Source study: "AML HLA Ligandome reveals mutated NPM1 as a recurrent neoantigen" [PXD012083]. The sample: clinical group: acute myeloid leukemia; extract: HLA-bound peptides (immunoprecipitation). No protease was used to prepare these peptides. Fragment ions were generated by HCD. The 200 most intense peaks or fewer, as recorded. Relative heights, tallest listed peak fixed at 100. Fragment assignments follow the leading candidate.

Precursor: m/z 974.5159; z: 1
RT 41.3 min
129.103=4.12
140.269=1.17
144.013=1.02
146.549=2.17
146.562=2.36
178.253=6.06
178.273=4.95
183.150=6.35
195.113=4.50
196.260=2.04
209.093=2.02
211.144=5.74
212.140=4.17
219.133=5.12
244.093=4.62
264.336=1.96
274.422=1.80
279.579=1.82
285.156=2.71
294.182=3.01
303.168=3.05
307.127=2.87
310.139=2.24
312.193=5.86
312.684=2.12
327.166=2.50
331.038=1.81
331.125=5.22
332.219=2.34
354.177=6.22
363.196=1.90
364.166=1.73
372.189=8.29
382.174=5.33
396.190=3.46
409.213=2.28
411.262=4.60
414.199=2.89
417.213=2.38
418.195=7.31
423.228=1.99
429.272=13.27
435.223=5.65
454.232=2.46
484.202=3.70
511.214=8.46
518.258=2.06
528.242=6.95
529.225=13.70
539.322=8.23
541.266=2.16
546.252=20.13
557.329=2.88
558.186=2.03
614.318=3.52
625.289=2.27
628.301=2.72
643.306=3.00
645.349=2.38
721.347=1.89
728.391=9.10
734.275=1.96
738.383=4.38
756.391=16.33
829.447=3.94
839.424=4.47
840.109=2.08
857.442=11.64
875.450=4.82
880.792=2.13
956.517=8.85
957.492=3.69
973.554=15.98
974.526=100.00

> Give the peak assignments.
546.25 b5, 756.39 b7, 529.23 b5-NH3, 429.27 y4, 857.44 b8, 728.39 a7, 539.32 y5-H2O, 418.20 b4, 528.24 b5-H2O, 183.15 internal PL-CO, 312.19 internal PLT, 211.14 internal PL, 331.13 internal SDQ, 219.13 y2, 244.09 internal DQ, 411.26 y4-H2O, 839.42 b8-H2O, 738.38 b7-H2O, 829.45 a8, 957.49 precursor-NH3, 303.17 b3, 294.18 internal PLT-H2O, 643.31 b6, 557.33 y5, 454.23 internal DQPL, 332.22 y3, 625.29 b6-H2O, 518.26 a5

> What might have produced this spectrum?
KSSDQPLTV (0.99)

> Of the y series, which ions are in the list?
y2, y3, y4 and y5.

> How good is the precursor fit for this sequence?
Referenced to the computed m/z of 974.5153, the error is +0.6 ppm.

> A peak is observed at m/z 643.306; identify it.
Peak at m/z 643.306, assigned b6: the first 6 residues (KSSDQP), charge 1+.